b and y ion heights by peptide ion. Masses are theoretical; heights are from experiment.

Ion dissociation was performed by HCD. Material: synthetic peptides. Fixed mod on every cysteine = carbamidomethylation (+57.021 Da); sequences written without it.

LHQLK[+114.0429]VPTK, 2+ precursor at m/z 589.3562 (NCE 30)
147.113: 25 [y1]
248.160: 6 [y2]
251.150: 100 [b2]
345.213: 54 [y3]
379.209: 33 [b3]
444.282: 13 [y4]
464.285: 2 [y7(2+)]
465.780: 1 [b7(2+)]
492.293: 7 [b4]
516.303: 2 [b8(2+)]
532.814: 87 [y8(2+)]
686.420: 14 [y5]
734.431: 8 [b5]
799.504: 33 [y6]
833.499: 22 [b6]
927.562: 68 [y7]
1031.600: 2 [b8]

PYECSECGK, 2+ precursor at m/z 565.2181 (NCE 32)
147.113: 7 [y1]
204.134: 12 [y2]
261.123: 40 [b2]
364.165: 34 [y3]
370.639: 1 [y6(2+)]
390.166: 17 [b3]
493.208: 8 [y4]
516.692: 5 [y8(2+)]
550.197: 5 [b4]
580.240: 23 [y5]
637.229: 2 [b5]
740.270: 49 [y6]
766.271: 3 [b6]
869.313: 100 [y7]
1032.376: 82 [y8]

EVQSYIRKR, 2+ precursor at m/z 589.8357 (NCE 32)
175.119: 100 [y1]
229.118: 10 [b2]
303.214: 15 [y2]
357.177: 10 [b3]
368.235: 7 [y5(2+)]
411.751: 9 [y6(2+)]
475.780: 37 [y7(2+)]
525.314: 65 [y8(2+)]
735.462: 7 [y5]
822.494: 18 [y6]
950.553: 20 [y7]
1004.552: 83 [b8]

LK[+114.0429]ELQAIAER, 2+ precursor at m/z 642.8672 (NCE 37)
175.119: 24 [y1]
304.162: 4 [y2]
356.229: 4 [b2]
375.199: 15 [y3]
485.272: 14 [b3]
488.283: 11 [y4]
559.320: 25 [y5]
586.325: 4 [y9(2+)]
687.378: 35 [y6]
797.452: 2 [b6]
800.462: 52 [y7]
929.505: 100 [y8]
1171.643: 7 [y9]

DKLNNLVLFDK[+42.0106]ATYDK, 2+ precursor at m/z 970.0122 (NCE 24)
147.113: 4 [y1]
244.129: 16 [b2]
262.140: 5 [y2]
357.213: 14 [b3]
425.203: 13 [y3]
471.256: 7 [b4]
526.251: 14 [y4]
597.288: 8 [y5]
698.383: 27 [b6]
767.393: 24 [y6]
797.452: 44 [b7]
882.420: 27 [y7]
910.536: 25 [b8]
912.499: 24 [y15(2+)]
1029.489: 54 [y8]
1057.604: 13 [b9]
1142.573: 100 [y9]
1172.631: 19 [b10]
1241.641: 70 [y10]
1354.725: 21 [y11]
1468.768: 19 [y12]
1582.811: 25 [y13]
1695.895: 21 [y14]

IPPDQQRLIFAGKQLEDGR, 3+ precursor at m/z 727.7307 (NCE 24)
211.144: 22 [b2]
232.140: 24 [y2]
451.738: 2 [y8(2+)]
474.767: 2 [b8(2+)]
531.309: 5 [b9(2+)]
589.294: 5 [y5]
640.362: 5 [b11(2+)]
717.353: 7 [y6]
732.920: 5 [b13(2+)]
796.949: 2 [b14(2+)]
879.984: 5 [y15(2+)]
902.469: 2 [y8]
975.526: 15 [b17(2+)]
986.024: 100 [y17(2+)]
1034.550: 7 [y18(2+)]

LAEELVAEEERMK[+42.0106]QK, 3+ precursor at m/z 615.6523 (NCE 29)
147.113: 12 [y1]
185.128: 31 [b2]
275.171: 5 [y2]
314.171: 6 [b3]
443.214: 9 [b4]
495.755: 2 [y7(2+)]
560.277: 5 [y8(2+)]
595.795: 46 [y9(2+)]
645.330: 44 [y10(2+)]
701.872: 34 [y11(2+)]
732.419: 8 [y5]
766.393: 46 [y12(2+)]
830.914: 100 [y13(2+)]
849.922: 5 [b14(2+)]
861.461: 2 [y6]
866.433: 66 [y14(2+)]
990.504: 5 [y7]
1119.546: 5 [y8]
1190.583: 14 [y9]
1289.652: 2 [y10]

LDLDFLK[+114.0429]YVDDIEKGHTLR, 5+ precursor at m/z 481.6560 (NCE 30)
175.119: 6 [y1]
229.118: 36 [b2]
263.658: 1 [y4(2+)]
288.203: 3 [y2]
292.169: 3 [y5(2+)]
318.522: 3 [y8(3+)]
342.202: 3 [b3]
356.217: 13 [y6(2+)]
356.865: 3 [y9(3+)]
389.251: 8 [y3]
395.207: 4 [y10(3+)]
420.738: 14 [y7(2+)]
428.230: 5 [y11(3+)]
457.229: 8 [b4]
477.280: 21 [y8(2+)]
482.584: 7 [y12(3+)]
526.310: 8 [y4]
534.793: 28 [y9(2+)]
563.297: 21 [y13(3+)]
583.331: 34 [y5]
592.307: 100 [y10(2+)]
600.992: 16 [y14(3+)]
604.298: 11 [b5]
641.841: 44 [y11(2+)]
650.014: 8 [y15(3+)]
688.357: 8 [y16(3+)]
711.426: 14 [y6]
717.382: 2 [b6]
723.373: 50 [y12(2+)]
840.469: 11 [y7]
844.442: 17 [y13(2+)]
847.420: 2 [b13(2+)]
900.984: 4 [y14(2+)]
953.553: 1 [y8]
1068.580: 1 [y9]
1183.607: 2 [y10]

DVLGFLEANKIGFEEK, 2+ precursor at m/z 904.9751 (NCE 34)
147.113: 19 [y1]
215.103: 100 [b2]
276.155: 30 [y2]
328.187: 29 [b3]
385.208: 76 [b4]
405.198: 13 [y3]
518.277: 7 [y9(2+)]
532.277: 29 [b5]
552.266: 13 [y4]
582.798: 9 [y10(2+)]
609.288: 66 [y5]
639.340: 19 [y11(2+)]
645.361: 10 [b6]
712.875: 20 [y12(2+)]
722.372: 38 [y6]
741.385: 47 [y13(2+)]
774.403: 6 [b7]
797.927: 48 [y14(2+)]
845.440: 4 [b8]
847.462: 6 [y15(2+)]
850.467: 18 [y7]
964.510: 25 [y8]
1035.547: 41 [y9]
1164.589: 43 [y10]
1200.662: 6 [b11]
1257.684: 1 [b12]
1277.674: 31 [y11]
1424.742: 5 [y12]
1481.763: 15 [y13]
1594.848: 2 [y14]

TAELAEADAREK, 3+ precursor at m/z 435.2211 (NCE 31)
147.113: 7 [y1]
173.092: 100 [b2]
252.150: 18 [y4(2+)]
276.155: 2 [y2]
302.135: 17 [b3]
309.664: 2 [y5(2+)]
345.182: 16 [y6(2+)]
409.704: 20 [y7(2+)]
415.219: 5 [b4]
432.257: 6 [y3]
445.222: 51 [y8(2+)]
486.256: 8 [b5]
501.764: 33 [y9(2+)]
503.294: 84 [y4]
566.286: 22 [y10(2+)]
601.804: 13 [y11(2+)]
618.321: 50 [y5]
689.358: 92 [y6]
818.400: 70 [y7]
889.437: 97 [y8]
1002.521: 10 [y9]

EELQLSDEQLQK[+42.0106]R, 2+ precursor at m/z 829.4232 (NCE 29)
175.119: 10 [y1]
259.092: 25 [b2]
345.224: 13 [y2]
372.177: 9 [b3]
473.283: 19 [y3]
500.235: 12 [b4]
579.809: 2 [y9(2+)]
586.367: 14 [y4]
613.319: 7 [b5]
643.839: 4 [y10(2+)]
700.381: 4 [y11(2+)]
714.426: 12 [y5]
843.468: 17 [y6]
958.495: 30 [y7]
1045.527: 100 [y8]
1158.611: 62 [y9]
1286.670: 14 [y10]
1399.754: 3 [y11]

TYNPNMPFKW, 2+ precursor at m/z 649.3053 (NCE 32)
205.097: 39 [y1]
265.118: 73 [b2]
333.192: 53 [y2]
379.161: 16 [b3]
460.228: 21 [y7(2+)]
577.313: 71 [y4]
708.354: 26 [y5]
822.397: 16 [y6]
919.449: 100 [y7]
1033.492: 51 [y8]